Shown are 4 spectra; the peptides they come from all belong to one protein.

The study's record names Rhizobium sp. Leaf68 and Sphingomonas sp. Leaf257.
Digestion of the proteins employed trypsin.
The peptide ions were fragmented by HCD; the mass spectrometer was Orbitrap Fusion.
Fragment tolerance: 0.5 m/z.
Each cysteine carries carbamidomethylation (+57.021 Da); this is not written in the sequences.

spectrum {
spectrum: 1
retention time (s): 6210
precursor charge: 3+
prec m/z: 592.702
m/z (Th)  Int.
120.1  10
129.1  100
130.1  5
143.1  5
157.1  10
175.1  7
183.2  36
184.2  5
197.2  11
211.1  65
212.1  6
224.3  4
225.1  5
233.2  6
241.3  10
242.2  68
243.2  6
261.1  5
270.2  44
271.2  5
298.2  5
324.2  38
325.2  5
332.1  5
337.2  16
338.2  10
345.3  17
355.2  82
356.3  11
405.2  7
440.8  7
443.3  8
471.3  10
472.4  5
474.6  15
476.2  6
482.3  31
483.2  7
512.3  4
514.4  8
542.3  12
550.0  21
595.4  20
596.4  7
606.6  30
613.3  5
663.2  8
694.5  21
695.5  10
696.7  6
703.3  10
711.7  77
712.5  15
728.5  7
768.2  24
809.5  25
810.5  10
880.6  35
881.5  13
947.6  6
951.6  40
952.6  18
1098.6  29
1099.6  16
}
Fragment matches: 175.1 -> y1 +R, 345.3 -> y3 +GL, 482.3 -> y4 +H, 595.4 -> y5 +I, 298.2 -> y5(2+), 694.5 -> y6 +V, 809.5 -> y7 +D, 405.2 -> y7(2+), 880.6 -> y8 +A, 440.8 -> y8(2+), 951.6 -> y9 +A, 476.2 -> y9(2+), 1098.6 -> y10 +F, 550.0 -> y10(2+), 606.6 -> y11(2+) +L, 663.2 -> y12(2+) +L, 711.7 -> y13(2+) +P, 768.2 -> y14(2+) +I, 242.2 -> b2 +LK, 355.2 -> b3 +I, 542.3 -> b10(2+), 157.1 -> y1-H2O, 270.2 -> y2-H2O, 224.3 -> b2-H2O, 225.1 -> b2-NH3, 337.2 -> b3-H2O, 120.1 -> imm(F), 356.3 -> b3 isotope, 483.2 -> y4 isotope, 596.4 -> y5 isotope, 695.5 -> y6 isotope, 810.5 -> y7 isotope, 881.5 -> y8 isotope, 952.6 -> y9 isotope, 1099.6 -> y10 isotope
Sequence: LKIPLLFAADVIHGLR [0.99]

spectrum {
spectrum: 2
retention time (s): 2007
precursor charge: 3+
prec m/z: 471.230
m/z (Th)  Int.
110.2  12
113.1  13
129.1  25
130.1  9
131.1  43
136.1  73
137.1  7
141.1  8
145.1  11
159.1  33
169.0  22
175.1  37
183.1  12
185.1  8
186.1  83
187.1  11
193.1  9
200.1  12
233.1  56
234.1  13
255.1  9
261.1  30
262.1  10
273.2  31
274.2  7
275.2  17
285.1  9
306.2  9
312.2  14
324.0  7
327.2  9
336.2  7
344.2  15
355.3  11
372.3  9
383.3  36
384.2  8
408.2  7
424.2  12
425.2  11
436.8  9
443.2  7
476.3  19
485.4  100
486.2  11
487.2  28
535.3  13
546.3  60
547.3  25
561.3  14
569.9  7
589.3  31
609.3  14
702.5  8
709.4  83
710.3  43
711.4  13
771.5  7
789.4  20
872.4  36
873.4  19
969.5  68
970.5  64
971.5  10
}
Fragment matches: 175.1 -> y1 +R, 312.2 -> y2 +H, 383.3 -> y3 +A, 546.3 -> y4 +Y, 709.4 -> y5 +Y, 355.3 -> y5(2+), 872.4 -> y6 +Y, 436.8 -> y6(2+), 969.5 -> y7 +P, 485.4 -> y7(2+), 324.0 -> y7(3+), 159.1 -> b2 +AS, 344.2 -> b4 +GQ, 443.2 -> b5 +V, 141.1 -> b2-H2O, 327.2 -> b4-NH3, 131.1 -> a2, 110.2 -> imm(H), 136.1 -> imm(Y), 384.2 -> y3 isotope, 547.3 -> y4 isotope, 710.3 -> y5 isotope, 873.4 -> y6 isotope
Sequence: ASGQVPYYYAHR [0.99]

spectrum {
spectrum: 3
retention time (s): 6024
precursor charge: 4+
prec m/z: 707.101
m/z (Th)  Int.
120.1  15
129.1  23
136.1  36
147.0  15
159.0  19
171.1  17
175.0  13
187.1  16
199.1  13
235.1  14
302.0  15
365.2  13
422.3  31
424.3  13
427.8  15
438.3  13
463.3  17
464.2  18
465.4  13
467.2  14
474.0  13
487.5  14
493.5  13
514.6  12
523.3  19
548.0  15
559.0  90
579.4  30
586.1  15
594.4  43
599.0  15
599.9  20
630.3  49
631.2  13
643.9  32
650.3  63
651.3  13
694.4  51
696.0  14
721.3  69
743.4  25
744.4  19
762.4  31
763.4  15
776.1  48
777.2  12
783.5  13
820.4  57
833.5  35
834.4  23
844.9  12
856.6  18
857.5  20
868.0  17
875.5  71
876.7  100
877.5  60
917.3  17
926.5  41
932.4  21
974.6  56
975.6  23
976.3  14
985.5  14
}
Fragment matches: 147.0 -> y1 +K, 365.2 -> y3 +FA, 422.3 -> y4 +G, 630.3 -> y6 +AH, 743.4 -> y7 +I, 985.5 -> y9 +EL, 493.5 -> y9(2+), 643.9 -> y12(2+) +GDE, 694.4 -> y13(2+) +T, 776.1 -> y14(2+) +Y, 833.5 -> y15(2+) +D, 876.7 -> y16(2+) +S, 926.5 -> y17(2+) +V, 762.4 -> b7, 875.5 -> b8 +L, 438.3 -> b8(2+), 974.6 -> b9 +V, 129.1 -> y1-H2O, 856.6 -> y8 or b16(2+), 120.1 -> imm(F), 136.1 -> imm(Y), 159.0 -> imm(W), 631.2 -> y6 isotope, 763.4 -> b7 isotope, 975.6 -> b9 isotope
Sequence: KEWGFGGLVVSDYTGDEELIAHGFAK [0.99]

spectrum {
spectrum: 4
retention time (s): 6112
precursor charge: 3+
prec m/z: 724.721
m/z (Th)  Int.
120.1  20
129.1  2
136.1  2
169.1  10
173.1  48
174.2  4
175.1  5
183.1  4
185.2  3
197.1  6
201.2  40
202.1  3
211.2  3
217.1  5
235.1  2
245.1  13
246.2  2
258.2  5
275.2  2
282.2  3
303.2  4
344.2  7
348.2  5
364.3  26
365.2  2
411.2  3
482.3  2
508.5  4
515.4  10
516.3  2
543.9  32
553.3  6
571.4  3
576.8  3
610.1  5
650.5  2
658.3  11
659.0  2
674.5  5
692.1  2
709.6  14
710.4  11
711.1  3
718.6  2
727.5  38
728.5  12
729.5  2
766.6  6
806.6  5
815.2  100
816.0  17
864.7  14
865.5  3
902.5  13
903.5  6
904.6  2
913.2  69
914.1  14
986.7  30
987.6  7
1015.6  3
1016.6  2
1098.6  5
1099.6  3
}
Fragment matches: 175.1 -> y1 +R, 515.4 -> y4 +LAR, 258.2 -> y4(2+), 727.5 -> y6 +PD, 364.3 -> y6(2+), 610.1 -> y11(2+), 674.5 -> y12(2+) +E, 766.6 -> y14(2+) +LA, 815.2 -> y15(2+) +P, 543.9 -> y15(3+), 864.7 -> y16(2+) +V, 913.2 -> y17(2+) +P, 986.7 -> y18(2+) +F, 658.3 -> y18(3+), 201.2 -> b2 +TV, 348.2 -> b3 +F, 183.1 -> b2-H2O, 173.1 -> a2, 709.6 -> y13(2+) or y6-H2O, 120.1 -> imm(F), 516.3 -> y4 isotope, 728.5 -> y6 isotope
Sequence: TVFPVPLAEAASFDPDLARR [0.99]

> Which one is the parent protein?
beta-glucosidase (N4G62_12810, A0ABU5LT84, Sphingomonas sanguinis).

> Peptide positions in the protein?
LKIPLLFAADVIHGLR (121-136), TVFPVPLAEAASFDPDLARR (137-156), KEWGFGGLVVSDYTGDEELIAHGFAK (295-320), ASGQVPYYYAHR (588-599).

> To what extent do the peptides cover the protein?
The covered part amounts to 74 of 751 residues (10%).